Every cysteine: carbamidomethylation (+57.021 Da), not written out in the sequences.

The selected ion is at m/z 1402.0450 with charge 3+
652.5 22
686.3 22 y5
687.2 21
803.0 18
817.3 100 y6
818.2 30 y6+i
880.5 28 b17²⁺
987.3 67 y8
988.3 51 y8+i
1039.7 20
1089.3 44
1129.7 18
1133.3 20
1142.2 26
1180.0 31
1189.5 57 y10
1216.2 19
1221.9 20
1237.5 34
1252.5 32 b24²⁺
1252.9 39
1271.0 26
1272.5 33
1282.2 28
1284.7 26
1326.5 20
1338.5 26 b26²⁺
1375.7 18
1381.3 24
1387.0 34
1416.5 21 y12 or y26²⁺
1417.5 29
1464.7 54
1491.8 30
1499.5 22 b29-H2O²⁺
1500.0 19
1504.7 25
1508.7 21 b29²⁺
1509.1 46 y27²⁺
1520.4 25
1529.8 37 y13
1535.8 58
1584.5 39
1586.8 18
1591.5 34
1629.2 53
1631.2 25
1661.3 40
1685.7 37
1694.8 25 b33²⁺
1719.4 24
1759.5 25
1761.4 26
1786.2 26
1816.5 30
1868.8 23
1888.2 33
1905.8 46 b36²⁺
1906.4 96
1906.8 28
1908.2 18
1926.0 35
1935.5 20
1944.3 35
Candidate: DFPISGIGGIETWEDAAEFLLLGAATLQVTTGIMQYGYR, probability 60%; else something unlisted, probability 40%
Precursor neutral mass: 4203.113 Da

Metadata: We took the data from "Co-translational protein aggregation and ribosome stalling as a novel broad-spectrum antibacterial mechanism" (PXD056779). Species of origin: Escherichia coli. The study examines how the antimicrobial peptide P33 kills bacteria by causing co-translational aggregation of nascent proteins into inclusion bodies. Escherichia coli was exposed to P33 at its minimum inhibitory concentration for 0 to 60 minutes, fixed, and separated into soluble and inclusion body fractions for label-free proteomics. Experimental condition: material: cells. The proteins had been digested by trypsin. The instrument used was LTQ Orbitrap Elite. Expect fragment mass errors of up to 0.5 m/z.